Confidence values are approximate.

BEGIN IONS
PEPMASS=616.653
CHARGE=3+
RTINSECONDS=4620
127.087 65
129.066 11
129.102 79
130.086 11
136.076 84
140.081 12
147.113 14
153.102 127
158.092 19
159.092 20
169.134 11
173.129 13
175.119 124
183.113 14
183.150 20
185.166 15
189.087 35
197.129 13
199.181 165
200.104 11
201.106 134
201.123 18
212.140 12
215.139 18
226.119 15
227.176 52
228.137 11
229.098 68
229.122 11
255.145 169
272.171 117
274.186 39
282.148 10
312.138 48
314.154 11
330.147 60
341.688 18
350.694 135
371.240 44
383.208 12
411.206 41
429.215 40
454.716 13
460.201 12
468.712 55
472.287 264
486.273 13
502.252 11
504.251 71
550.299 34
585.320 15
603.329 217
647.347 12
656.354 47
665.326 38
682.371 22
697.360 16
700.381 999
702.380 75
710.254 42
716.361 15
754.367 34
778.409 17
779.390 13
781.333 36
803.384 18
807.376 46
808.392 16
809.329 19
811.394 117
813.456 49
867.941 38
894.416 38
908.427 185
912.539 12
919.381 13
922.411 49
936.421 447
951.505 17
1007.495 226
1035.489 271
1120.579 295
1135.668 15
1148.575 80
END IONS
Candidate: unknown

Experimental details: Sample organism: Dreissena polymorpha. The enzyme used for digestion was trypsin. The instrument was Q Exactive HF.